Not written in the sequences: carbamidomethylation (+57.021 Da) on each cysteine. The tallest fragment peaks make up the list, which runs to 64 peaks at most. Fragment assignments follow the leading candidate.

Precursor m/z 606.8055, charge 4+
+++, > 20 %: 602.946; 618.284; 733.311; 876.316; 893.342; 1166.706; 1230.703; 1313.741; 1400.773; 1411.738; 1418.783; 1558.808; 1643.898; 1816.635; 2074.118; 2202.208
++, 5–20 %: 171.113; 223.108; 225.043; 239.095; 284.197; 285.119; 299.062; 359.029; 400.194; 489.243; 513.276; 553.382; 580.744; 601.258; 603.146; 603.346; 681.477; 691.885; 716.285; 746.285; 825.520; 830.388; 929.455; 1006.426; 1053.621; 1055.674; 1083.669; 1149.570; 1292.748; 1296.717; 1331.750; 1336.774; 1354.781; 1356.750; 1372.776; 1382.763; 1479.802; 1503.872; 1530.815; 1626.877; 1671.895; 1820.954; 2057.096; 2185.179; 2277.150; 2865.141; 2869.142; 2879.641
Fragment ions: 171.113 -> b2 | 284.197 -> b3 | 489.243 -> y4 | 553.382 -> b5 | 601.258 -> y5-NH3 | 618.284 -> y5 | 681.477 -> b6 | 716.285 -> y6-NH3 | 733.311 -> y6 | 876.316 -> y7-NH3 | 893.342 -> y7 | 1006.426 -> y8 | 1055.674 -> a10 | 1083.669 -> b10 | 1166.706 -> b11-CH4SO | 1230.703 -> b11 | 1313.741 -> b12-H2O | 1331.750 -> b12 | 1354.781 -> b13-CH4SO | 1400.773 -> b13-H2O | 1418.783 -> b13 | 2277.150 -> b20
Peptide call: LGLIRKPASFM(ox)TSICDERGQE
Posterior probability: 99%
Modifications: oxidation on M11 | Chemical formula: C102H170N30O34S2 | Calculated monoisotopic mass: 2423.1937 Da | Matched intensity: 46% | Bonds covered: 13 of 20 | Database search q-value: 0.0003 | Source protein: ATP-citrate synthase (ACLY, P53396) | Position in protein: 831-851 | Taxon: Homo sapiens

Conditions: Organism(s): Homo sapiens. Conditions of this sample: strain: HEK 293T cells (expression host); material: purified recombinant Sgk3 protein; extract: GluC digest. Cleavage enzyme: Glu-C. For these measurements the instrument was Q Exactive. Multiply charged fragments may be listed at their singly charged m/z, since the data were charge-deconvoluted.